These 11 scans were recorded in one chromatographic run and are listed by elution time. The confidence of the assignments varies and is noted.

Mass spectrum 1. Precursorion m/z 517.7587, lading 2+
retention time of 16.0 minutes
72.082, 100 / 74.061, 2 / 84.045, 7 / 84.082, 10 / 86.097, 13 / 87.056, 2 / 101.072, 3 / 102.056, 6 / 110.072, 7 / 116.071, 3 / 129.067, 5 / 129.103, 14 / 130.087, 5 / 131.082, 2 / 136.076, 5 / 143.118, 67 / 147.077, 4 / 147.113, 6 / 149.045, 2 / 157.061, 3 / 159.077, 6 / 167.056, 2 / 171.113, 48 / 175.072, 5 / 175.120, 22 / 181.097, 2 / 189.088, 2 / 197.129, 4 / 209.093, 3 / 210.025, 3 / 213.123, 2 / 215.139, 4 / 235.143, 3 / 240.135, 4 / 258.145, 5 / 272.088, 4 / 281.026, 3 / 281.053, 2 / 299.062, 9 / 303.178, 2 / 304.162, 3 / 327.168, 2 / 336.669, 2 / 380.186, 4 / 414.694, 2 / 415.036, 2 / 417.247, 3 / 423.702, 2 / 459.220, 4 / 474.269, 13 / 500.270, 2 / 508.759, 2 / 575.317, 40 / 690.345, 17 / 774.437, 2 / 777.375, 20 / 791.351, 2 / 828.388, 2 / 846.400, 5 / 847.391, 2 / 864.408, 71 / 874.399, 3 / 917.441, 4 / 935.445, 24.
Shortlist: no reliable match
Observed mass: 1033.503 Da

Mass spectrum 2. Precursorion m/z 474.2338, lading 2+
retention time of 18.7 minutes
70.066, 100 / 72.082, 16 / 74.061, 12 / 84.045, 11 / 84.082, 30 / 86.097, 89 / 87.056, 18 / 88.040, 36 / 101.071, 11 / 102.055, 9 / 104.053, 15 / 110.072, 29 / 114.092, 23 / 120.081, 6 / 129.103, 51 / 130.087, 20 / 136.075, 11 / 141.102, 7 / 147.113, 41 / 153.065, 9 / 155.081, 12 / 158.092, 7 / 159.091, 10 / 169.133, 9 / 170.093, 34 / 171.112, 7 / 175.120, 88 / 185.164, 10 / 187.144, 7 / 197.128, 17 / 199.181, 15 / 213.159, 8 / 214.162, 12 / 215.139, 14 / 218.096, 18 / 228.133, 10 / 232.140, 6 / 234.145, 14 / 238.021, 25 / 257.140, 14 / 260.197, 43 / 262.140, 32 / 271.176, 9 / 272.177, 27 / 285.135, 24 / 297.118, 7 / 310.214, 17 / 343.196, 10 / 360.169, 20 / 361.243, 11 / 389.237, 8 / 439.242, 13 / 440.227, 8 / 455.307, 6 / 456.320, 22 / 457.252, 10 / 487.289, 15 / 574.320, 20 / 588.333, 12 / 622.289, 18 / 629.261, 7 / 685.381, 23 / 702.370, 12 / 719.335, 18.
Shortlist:
* NMQANLEK 0.75
Observed mass: 946.453 Da
Fragment assignments:
70.066, 100 none / 72.082, 16 none / 74.061, 12 none / 84.045, 11 immonium E-H2O / 84.082, 30 immonium K-NH3 / 86.097, 89 immonium L/I / 87.056, 18 a1 / 88.040, 36 none / 101.071, 11 immonium Q / 102.055, 9 immonium E / 104.053, 15 immonium M / 110.072, 29 none / 114.092, 23 none / 120.081, 6 none / 129.103, 51 y1-H2O / 130.087, 20 y1-NH3 / 136.075, 11 none / 141.102, 7 none / 147.113, 41 y1 / 153.065, 9 none / 155.081, 12 none / 158.092, 7 none / 159.091, 10 none / 169.133, 9 none / 170.093, 34 none / 171.112, 7 none / 175.120, 88 none / 185.164, 10 none / 187.144, 7 none / 197.128, 17 none / 199.181, 15 none / 213.159, 8 none / 214.162, 12 none / 215.139, 14 none / 218.096, 18 a2 / 228.133, 10 none / 232.140, 6 none / 234.145, 14 none / 238.021, 25 none / 257.140, 14 none / 260.197, 43 none / 262.140, 32 none / 271.176, 9 none / 272.177, 27 none / 285.135, 24 none / 297.118, 7 none / 310.214, 17 none / 343.196, 10 none / 360.169, 20 none / 361.243, 11 none / 389.237, 8 y3 / 439.242, 13 none / 440.227, 8 none / 455.307, 6 none / 456.320, 22 none / 457.252, 10 none / 487.289, 15 none / 574.320, 20 y5 / 588.333, 12 none / 622.289, 18 none / 629.261, 7 none / 685.381, 23 none / 702.370, 12 y6 / 719.335, 18 none.

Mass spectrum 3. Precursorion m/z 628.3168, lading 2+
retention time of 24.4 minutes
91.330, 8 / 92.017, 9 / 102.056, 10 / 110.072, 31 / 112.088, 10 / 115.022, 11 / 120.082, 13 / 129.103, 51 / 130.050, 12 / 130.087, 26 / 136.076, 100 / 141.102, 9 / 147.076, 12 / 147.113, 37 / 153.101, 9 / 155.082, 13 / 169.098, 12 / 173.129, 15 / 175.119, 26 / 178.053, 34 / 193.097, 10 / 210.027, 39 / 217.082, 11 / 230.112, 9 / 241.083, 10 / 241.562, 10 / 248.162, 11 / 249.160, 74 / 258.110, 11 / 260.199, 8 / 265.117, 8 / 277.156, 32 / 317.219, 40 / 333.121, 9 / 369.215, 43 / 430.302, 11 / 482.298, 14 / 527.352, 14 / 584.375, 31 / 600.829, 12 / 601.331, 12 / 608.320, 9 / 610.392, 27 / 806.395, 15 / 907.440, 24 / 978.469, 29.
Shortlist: unknown
Observed mass: 1254.619 Da

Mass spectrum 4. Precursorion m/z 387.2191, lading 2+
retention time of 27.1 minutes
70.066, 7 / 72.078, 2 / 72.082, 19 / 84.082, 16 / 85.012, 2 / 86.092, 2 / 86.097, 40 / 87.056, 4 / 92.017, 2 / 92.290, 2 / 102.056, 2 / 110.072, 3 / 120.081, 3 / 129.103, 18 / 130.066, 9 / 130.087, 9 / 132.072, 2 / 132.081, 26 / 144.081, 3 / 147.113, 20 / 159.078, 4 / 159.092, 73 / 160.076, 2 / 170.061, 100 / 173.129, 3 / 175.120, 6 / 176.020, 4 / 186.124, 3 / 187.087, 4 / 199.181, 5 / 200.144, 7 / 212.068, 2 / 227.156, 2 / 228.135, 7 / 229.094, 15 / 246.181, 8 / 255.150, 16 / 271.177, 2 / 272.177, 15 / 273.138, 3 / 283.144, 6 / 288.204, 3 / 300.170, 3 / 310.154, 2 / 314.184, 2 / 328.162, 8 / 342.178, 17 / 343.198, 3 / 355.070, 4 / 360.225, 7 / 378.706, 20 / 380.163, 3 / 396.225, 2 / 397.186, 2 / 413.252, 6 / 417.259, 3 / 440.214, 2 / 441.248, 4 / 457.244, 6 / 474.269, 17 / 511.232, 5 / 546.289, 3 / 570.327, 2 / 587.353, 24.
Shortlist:
* WLGVNGK 0.30
Observed mass: 772.424 Da
Fragment assignments:
70.066, 7 none / 72.078, 2 none / 72.082, 19 immonium V / 84.082, 16 immonium K-NH3 / 85.012, 2 none / 86.092, 2 none / 86.097, 40 immonium L/I / 87.056, 4 immonium N / 92.017, 2 none / 92.290, 2 none / 102.056, 2 none / 110.072, 3 none / 120.081, 3 none / 129.103, 18 y1-H2O / 130.066, 9 none / 130.087, 9 y1-NH3 / 132.072, 2 none / 132.081, 26 none / 144.081, 3 none / 147.113, 20 y1 / 159.078, 4 none / 159.092, 73 immonium W / 160.076, 2 none / 170.061, 100 none / 173.129, 3 none / 175.120, 6 none / 176.020, 4 none / 186.124, 3 y2-H2O / 187.087, 4 none / 199.181, 5 none / 200.144, 7 none / 212.068, 2 none / 227.156, 2 none / 228.135, 7 none / 229.094, 15 none / 246.181, 8 none / 255.150, 16 none / 271.177, 2 none / 272.177, 15 a2 / 273.138, 3 none / 283.144, 6 none / 288.204, 3 none / 300.170, 3 b2 / 310.154, 2 none / 314.184, 2 none / 328.162, 8 internal-GVNG / 342.178, 17 none / 343.198, 3 none / 355.070, 4 none / 360.225, 7 none / 378.706, 20 prec-NH3²⁺ / 380.163, 3 none / 396.225, 2 none / 397.186, 2 none / 413.252, 6 none / 417.259, 3 none / 440.214, 2 none / 441.248, 4 none / 457.244, 6 y5-NH3 / 474.269, 17 y5 / 511.232, 5 none / 546.289, 3 none / 570.327, 2 y6-NH3 / 587.353, 24 y6.

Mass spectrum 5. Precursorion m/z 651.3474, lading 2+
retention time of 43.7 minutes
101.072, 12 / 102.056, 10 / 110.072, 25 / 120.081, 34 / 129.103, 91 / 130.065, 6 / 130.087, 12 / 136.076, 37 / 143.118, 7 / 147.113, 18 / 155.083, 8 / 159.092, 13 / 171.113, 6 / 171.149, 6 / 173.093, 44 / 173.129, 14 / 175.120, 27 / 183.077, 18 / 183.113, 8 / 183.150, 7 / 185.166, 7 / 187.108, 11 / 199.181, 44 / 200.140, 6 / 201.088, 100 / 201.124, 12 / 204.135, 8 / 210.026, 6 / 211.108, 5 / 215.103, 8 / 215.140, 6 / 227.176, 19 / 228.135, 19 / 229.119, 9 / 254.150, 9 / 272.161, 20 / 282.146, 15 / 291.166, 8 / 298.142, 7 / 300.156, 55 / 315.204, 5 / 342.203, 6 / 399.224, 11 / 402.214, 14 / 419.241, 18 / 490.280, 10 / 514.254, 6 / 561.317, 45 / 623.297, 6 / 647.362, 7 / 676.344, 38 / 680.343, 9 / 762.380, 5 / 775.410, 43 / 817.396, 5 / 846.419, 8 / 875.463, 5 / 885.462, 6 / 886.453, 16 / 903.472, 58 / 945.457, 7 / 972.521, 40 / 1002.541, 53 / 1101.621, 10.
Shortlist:
* GLEVATRGHYAK 0.40
Observed mass: 1300.680 Da
Fragment assignments:
101.072, 12 none / 102.056, 10 immonium E / 110.072, 25 immonium H / 120.081, 34 none / 129.103, 91 y1-H2O / 130.065, 6 none / 130.087, 12 y1-NH3 / 136.076, 37 immonium Y / 143.118, 7 a2 / 147.113, 18 y1 / 155.083, 8 none / 159.092, 13 none / 171.113, 6 b2 / 171.149, 6 none / 173.093, 44 none / 173.129, 14 none / 175.120, 27 none / 183.077, 18 none / 183.113, 8 none / 183.150, 7 none / 185.166, 7 none / 187.108, 11 none / 199.181, 44 none / 200.140, 6 y2-H2O / 201.088, 100 none / 201.124, 12 y2-NH3 / 204.135, 8 none / 210.026, 6 none / 211.108, 5 none / 215.103, 8 none / 215.140, 6 none / 227.176, 19 none / 228.135, 19 none / 229.119, 9 none / 254.150, 9 none / 272.161, 20 a3 / 282.146, 15 b3-H2O / 291.166, 8 none / 298.142, 7 none / 300.156, 55 b3 / 315.204, 5 none / 342.203, 6 internal-LEV / 399.224, 11 b4 / 402.214, 14 none / 419.241, 18 none / 490.280, 10 none / 514.254, 6 internal-RGHY / 561.317, 45 none / 623.297, 6 none / 647.362, 7 none / 676.344, 38 none / 680.343, 9 none / 762.380, 5 none / 775.410, 43 none / 817.396, 5 none / 846.419, 8 none / 875.463, 5 none / 885.462, 6 y8-H2O / 886.453, 16 y8-NH3 / 903.472, 58 y8 / 945.457, 7 none / 972.521, 40 none / 1002.541, 53 y9 / 1101.621, 10 none.

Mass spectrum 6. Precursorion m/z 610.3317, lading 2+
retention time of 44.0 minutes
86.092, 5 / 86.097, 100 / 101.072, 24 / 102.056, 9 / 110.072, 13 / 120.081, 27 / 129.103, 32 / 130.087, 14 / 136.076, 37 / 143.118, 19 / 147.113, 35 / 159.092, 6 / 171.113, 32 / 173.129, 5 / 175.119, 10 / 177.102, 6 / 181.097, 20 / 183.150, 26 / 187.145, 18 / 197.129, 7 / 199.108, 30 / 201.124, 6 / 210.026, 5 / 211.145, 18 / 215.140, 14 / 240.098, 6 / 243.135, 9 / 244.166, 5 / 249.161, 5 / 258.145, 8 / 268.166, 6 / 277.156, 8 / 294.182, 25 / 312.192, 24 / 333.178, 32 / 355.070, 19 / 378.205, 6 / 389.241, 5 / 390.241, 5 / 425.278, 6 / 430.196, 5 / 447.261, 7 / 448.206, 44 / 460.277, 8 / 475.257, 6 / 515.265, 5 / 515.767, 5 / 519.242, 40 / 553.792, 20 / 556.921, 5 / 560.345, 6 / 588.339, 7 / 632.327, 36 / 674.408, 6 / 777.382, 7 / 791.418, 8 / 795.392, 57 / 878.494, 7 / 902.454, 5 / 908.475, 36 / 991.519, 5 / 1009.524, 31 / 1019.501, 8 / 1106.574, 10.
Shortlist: no peptide assigned
Observed mass: 1218.649 Da

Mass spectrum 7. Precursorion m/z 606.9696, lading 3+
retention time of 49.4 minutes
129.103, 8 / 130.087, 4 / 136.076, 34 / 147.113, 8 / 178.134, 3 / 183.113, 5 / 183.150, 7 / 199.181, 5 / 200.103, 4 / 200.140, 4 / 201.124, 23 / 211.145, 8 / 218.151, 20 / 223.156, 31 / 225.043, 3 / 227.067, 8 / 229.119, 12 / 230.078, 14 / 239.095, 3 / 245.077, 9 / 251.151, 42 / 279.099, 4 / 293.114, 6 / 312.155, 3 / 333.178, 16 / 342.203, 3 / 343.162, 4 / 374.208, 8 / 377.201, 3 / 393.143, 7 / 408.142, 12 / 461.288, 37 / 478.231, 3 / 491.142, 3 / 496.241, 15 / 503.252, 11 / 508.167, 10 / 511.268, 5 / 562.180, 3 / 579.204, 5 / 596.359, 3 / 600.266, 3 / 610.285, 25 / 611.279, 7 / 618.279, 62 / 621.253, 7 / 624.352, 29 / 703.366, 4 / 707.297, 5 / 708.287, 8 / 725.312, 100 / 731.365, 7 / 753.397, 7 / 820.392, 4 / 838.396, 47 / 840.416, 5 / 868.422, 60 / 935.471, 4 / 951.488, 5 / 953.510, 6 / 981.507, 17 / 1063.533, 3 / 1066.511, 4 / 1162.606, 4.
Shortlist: no reliable match
Observed mass: 1817.887 Da

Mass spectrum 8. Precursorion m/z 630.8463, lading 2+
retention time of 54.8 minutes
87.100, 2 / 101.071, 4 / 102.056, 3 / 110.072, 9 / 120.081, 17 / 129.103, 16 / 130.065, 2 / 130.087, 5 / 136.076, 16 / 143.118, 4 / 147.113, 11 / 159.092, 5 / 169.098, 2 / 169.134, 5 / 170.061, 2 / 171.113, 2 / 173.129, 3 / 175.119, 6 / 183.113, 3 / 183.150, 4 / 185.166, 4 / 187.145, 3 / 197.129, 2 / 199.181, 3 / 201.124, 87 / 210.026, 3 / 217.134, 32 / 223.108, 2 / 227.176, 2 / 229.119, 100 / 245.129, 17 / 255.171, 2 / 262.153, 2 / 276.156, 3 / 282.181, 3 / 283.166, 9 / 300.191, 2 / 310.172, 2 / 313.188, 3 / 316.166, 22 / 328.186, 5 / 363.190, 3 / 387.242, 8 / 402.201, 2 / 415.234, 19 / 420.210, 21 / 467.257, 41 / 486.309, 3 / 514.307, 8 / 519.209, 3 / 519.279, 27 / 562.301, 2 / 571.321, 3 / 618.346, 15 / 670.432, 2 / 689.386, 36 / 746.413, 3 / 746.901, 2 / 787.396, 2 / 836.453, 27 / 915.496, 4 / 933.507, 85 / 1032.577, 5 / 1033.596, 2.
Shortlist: unassigned
Observed mass: 1259.678 Da

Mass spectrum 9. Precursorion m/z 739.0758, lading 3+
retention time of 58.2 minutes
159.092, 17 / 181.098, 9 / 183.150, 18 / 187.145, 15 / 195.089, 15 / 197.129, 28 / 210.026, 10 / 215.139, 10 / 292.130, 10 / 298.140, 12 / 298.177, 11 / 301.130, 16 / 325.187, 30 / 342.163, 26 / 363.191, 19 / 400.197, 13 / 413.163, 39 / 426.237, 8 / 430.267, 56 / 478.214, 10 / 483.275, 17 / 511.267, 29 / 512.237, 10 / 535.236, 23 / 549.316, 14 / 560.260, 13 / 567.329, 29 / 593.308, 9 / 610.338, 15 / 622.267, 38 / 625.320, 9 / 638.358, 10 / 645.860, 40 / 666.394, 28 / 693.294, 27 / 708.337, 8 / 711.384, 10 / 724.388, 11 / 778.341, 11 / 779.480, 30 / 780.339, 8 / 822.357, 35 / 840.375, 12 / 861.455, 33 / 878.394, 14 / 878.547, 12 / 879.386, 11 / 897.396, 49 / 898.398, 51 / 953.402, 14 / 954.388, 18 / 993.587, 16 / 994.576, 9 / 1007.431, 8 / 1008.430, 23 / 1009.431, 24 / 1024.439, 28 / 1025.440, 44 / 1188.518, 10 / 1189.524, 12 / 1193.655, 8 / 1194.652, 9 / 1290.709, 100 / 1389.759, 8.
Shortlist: not identified
Observed mass: 2214.206 Da

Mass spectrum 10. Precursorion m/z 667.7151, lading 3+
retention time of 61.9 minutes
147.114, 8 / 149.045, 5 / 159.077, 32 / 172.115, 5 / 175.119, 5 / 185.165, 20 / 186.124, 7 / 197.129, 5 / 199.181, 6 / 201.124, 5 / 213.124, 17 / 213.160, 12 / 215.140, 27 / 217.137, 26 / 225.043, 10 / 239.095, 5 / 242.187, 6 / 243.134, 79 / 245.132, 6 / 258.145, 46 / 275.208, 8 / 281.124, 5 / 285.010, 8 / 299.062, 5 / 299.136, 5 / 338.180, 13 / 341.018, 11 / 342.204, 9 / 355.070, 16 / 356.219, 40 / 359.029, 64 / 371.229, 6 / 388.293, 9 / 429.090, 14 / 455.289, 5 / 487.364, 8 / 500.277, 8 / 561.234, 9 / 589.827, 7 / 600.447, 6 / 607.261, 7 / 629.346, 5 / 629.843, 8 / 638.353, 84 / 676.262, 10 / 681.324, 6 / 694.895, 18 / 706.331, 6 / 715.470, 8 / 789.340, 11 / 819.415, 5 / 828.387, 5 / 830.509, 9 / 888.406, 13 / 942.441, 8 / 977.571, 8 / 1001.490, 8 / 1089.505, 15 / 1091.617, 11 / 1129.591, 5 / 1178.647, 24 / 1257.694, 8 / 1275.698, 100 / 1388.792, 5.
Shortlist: no reliable match
Observed mass: 2000.123 Da

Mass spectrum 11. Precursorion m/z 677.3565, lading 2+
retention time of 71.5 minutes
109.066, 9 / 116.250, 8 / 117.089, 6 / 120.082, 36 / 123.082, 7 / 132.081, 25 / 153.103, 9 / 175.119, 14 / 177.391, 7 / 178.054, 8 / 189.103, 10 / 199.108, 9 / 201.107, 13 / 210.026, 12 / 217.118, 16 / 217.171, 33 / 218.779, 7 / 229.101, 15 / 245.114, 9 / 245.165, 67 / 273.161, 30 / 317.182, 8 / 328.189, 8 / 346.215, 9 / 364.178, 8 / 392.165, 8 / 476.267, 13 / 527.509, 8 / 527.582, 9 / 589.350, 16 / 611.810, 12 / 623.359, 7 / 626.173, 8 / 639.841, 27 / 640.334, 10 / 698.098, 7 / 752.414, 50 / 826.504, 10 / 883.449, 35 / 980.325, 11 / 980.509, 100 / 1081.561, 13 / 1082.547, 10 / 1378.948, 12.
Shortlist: unassigned
Observed mass: 1352.698 Da

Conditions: The specimen is from Fusarium graminearum. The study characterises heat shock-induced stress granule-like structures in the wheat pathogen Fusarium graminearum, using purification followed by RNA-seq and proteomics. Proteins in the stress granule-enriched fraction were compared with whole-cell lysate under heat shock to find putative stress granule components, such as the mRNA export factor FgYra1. Sample conditions: extract: stress granule-enriched fraction. Proteins were digested with trypsin. Run on Q Exactive.